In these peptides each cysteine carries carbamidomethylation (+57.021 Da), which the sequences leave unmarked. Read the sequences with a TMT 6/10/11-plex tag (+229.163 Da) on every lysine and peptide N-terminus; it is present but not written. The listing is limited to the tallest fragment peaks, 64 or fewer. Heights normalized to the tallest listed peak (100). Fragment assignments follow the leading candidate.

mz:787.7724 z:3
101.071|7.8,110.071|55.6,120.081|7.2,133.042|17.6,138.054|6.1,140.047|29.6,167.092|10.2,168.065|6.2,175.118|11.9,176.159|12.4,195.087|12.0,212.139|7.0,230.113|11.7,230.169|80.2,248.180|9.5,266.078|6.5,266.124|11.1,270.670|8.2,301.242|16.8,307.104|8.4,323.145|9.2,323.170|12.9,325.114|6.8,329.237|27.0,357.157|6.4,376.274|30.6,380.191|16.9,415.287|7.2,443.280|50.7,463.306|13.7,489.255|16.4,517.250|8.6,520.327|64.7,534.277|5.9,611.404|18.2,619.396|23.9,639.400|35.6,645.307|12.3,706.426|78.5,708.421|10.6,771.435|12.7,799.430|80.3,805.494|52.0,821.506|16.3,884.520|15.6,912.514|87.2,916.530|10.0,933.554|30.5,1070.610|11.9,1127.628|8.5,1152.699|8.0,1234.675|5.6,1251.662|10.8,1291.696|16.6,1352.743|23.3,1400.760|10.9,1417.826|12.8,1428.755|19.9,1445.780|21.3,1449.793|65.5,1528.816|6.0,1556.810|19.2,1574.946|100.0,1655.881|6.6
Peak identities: 912.514 = b6, 799.430 = b5, 230.169 = whole tag, 706.426 = y5, 1449.793 = y12, 520.327 = y3, 110.071 = imm. H, 805.494 = y6, 443.280 = b2, 639.400 = b4, 376.274 = y1, 933.554 = y7, 329.237 = b1, 619.396 = y4, 1352.743 = y11, 1428.755 = b11, 1556.810 = b12, 611.404 = a4, 133.042 = imm. C(cam), 380.191 = int(PPQG), 301.242 = a1, 1291.696 = b10, 884.520 = a6, 463.306 = y2, 323.170 = int(PPQ), 771.435 = a5, 645.307 = int(PPQGHQ), 195.087 = int(GH), 1070.610 = y8, 266.124 = int(HQ), 1400.760 = a11, 167.092 = int(GH-CO), 916.530 = y7-NH3, 323.145 = int(QGH), 517.250 = int(PPQGH), 1127.628 = y9, 101.071 = imm. Q, 415.287 = a2, 1655.881 = b13, 357.157 = int(PVC), 1528.816 = a12, 1234.675 = b9
Best match: VNPVCLPPQGHQVSVGSK [almost certain, 99%]
Modified residues: only the fixed ones
Theoretical neutral mass: 2360.3040 Da
Source protein: Peptidase S1 domain-containing protein (NEMVEDRAFT_v1g170524, A7SGX1)
Location: 118-135
Neutral mass: 2360.295 Da
Residues the ladder does not order: P3-V4, P8-Q9

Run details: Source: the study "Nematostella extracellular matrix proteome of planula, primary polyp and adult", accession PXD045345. Organism(s): Nematostella vectensis. Sample conditions: material: decellularized mesoglea (extracellular matrix). Enzyme used for proteolysis: trypsin. Measurements were performed with Q Exactive as the instrument.